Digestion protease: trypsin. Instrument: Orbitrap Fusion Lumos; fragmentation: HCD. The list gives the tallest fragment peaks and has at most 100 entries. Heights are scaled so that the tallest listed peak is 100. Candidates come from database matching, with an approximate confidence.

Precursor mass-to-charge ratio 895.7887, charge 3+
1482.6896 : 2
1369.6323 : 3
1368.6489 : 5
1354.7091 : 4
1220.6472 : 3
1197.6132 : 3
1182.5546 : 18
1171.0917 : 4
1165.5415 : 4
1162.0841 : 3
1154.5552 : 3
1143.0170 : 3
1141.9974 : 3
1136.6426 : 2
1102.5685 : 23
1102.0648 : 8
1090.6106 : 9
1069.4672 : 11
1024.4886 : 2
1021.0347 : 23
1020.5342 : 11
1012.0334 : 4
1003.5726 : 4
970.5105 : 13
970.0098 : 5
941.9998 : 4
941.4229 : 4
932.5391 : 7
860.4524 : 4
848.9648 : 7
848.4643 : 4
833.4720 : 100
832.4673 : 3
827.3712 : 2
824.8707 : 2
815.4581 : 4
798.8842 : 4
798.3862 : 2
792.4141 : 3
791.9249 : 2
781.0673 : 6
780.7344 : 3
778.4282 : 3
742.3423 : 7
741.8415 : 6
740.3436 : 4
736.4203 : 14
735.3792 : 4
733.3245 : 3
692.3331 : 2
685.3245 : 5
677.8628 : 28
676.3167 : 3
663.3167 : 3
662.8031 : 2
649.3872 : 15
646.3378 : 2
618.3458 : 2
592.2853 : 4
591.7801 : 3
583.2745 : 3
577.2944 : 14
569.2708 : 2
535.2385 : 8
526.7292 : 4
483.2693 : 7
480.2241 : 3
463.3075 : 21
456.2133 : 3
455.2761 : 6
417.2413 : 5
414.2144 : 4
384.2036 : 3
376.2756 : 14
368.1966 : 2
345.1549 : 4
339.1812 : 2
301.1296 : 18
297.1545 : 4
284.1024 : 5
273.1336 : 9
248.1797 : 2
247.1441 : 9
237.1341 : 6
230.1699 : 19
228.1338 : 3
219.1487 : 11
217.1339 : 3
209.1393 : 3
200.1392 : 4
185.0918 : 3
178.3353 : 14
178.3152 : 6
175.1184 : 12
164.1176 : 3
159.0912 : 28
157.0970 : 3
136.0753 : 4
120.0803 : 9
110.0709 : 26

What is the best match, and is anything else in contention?
- TGPFAEHSNQLWNISAVPSWSK(+229.16) (0.99)

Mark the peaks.
| m/z | ion |
|---|---|
| 376.28 | y_1 |
| 463.31 | y_2 |
| 649.39 | y_3 |
| 736.42 | y_4 |
| 833.47 | y_5 |
| 417.24 | y_5++ |
| 932.54 | y_6 |
| 1003.57 | y_7 |
| 1090.61 | y_8 |
| 740.34 | b_7 |
| 827.37 | b_8 |
| 1069.47 | b_10 |
| 535.24 | b_10++ |
| 1182.55 | b_11 |
| 591.78 | b_11++ |
| 1482.69 | b_13 |
| 741.84 | b_13++ |
| 798.39 | b_14++ |
| 815.46 | y_5-H2O |
| 526.73 | b_10-NH3++ |
| 733.32 | b_13-NH3++ |
| 228.13 | a_3 |
| 1154.56 | a_11 |
| 157.10 | int(PS-CO) |
| 185.09 | int(PS) |
| 273.13 | int(WN-CO) |
| 301.13 | int(WN) |
| 414.21 | int(LWN) |
| 110.07 | Imm-H |
| 120.08 | Imm-F |
| 159.09 | Imm-W |
| 230.17 | intact tag |
| 742.34 | b_13++ isotope |
| 798.88 | b_14++ isotope |

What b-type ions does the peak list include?
b7, b8, b10, b11, b13 and b14.

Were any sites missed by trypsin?
It has none.